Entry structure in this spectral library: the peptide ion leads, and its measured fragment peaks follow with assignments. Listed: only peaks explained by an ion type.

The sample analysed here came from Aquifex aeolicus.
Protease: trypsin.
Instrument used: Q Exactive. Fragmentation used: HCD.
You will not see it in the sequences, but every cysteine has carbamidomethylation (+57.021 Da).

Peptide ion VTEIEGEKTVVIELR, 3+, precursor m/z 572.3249
173.129;691 "a2",
175.119;188 "y1",
183.113;430 "b2-H2O",
201.123;712 "b2",
203.102;84 "TE-CO internal",
213.087;123 "TE-H2O internal",
215.139;283 "EI-CO internal",
231.096;303 "TE internal",
240.134;115 "EK-H2O internal",
243.134;151 "EI internal",
258.145;115 "EK internal",
288.203;635 "y2",
312.156;275 "b3-H2O",
330.167;93 "b3",
344.182;78 "TEI internal",
417.245;273 "y3",
443.252;75 "b4",
473.223;66 "TEIE internal",
479.308;102 "y8++",
530.330;496 "y4",
627.859;207 "y11-H2O++",
629.307;56 "b6",
629.400;686 "y5",
636.863;589 "y11++",
693.401;524 "y12++",
728.463;369 "y6",
748.916;231 "y13-H2O++",
757.926;735 "y13++",
799.438;120 "y14-H2O++",
808.449;1000 "y14++",
829.514;648 "y7",
886.446;61 "b8",
957.617;250 "y8",
970.480;60 "b9-NH3",
987.503;110 "b9",
1143.676;304 "y10",
1272.725;173 "y11"
Confidence: secure, 99%